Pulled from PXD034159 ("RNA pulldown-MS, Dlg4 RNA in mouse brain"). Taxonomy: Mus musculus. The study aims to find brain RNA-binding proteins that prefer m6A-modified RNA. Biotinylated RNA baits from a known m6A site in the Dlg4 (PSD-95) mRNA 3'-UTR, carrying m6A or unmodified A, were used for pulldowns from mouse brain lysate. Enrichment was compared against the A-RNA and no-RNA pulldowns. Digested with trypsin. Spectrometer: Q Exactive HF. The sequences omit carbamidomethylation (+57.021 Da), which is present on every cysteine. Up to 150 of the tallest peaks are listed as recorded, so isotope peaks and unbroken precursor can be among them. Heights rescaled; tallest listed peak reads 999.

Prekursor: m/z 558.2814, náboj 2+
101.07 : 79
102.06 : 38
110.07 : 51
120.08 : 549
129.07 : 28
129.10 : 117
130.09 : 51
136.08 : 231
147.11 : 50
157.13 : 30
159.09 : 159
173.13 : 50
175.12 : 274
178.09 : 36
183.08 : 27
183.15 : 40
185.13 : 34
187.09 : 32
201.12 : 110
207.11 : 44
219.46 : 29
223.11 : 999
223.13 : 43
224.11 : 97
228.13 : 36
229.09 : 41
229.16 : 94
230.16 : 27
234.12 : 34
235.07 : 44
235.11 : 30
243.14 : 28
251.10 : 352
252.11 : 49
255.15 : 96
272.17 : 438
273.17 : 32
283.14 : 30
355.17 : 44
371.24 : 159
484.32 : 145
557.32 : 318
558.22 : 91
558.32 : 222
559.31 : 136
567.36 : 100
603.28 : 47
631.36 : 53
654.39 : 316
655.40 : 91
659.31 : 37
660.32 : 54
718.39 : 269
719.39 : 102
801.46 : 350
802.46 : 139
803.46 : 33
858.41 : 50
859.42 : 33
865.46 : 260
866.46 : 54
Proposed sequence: SYFSM(+15.99)LVPR - very strong
Monoisotopic mass: 1114.5481 Da; Intensity explained: 70%; Bond coverage: 7 of 8; Protein match: Protein phosphatase 1 regulatory subunit 12B (Ppp1r12b, Q8BG95); Position in protein: 491-499; Observed mass: 1114.548 Da; Residues the ladder does not order: S1-Y2
Peak annotations: 120.08 imm. F | 136.08 imm. Y | 175.12 y1+ | 207.11 internal-FS-CO | 223.11 a2+ | 224.11 a2+ M+1 | 235.07 internal-SM(+15.99) | 235.11 internal-FS | 251.10 b2+ | 252.11 b2+ M+1 | 255.15 y2-NH3+ | 272.17 y2+ | 273.17 y2+ M+1 | 371.24 y3+ | 484.32 y4+ | 567.36 y5-CH4SO+ | 631.36 y5+ | 654.39 y6-CH4SO+ | 655.40 y6-CH4SO+ M+1 | 718.39 y6+ | 719.39 y6+ M+1 | 801.46 y7-CH4SO+ | 802.46 y7-CH4SO+ M+1 | 803.46 y7-CH4SO+ M+2 | 865.46 y7+ | 866.46 y7+ M+1